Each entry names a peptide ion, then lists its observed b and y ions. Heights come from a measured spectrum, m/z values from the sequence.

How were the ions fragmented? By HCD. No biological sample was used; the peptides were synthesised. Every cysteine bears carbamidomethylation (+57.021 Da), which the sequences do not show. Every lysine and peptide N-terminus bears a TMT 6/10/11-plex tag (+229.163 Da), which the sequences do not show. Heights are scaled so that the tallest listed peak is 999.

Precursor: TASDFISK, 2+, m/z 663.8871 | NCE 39
331.2179 [370] = b1
376.2757 [689] = y1
489.2870 [80] = b3
576.3918 [310] = y3
604.3140 [999] = b4
723.4603 [470] = y4
751.3824 [190] = b5
951.4985 [150] = b7
996.5563 [180] = y7

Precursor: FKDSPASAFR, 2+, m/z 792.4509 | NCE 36
175.1190 [320] = y1
322.1874 [30] = y2
377.2386 [60] = b1
393.2245 [40] = y3
480.2565 [30] = y4
517.3077 [10] = b5++
551.2936 [10] = y5
552.8263 [90] = b6++
596.3423 [180] = b7++
604.3353 [50] = y9++
631.8609 [190] = b8++
648.3464 [120] = y6
705.3951 [150] = b9++
734.4965 [70] = b2
735.3784 [999] = y7
849.5234 [649] = b3
850.4053 [40] = y8
936.5555 [60] = b4
1104.6454 [40] = b6
1191.6774 [50] = b7
1207.6632 [60] = y9
1262.7145 [70] = b8
1409.7830 [190] = b9

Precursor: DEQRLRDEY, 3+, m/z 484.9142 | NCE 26
182.0812 [80] = y1
345.1971 [200] = b1
379.7034 [60] = b4++
426.1507 [20] = y3
426.2221 [20] = y6++
474.2397 [579] = b2
490.2514 [999] = y7++
514.2960 [20] = b6++
554.7727 [330] = y8++
571.8094 [20] = b7++
582.2518 [20] = y4
602.2983 [30] = b3
695.3359 [60] = y5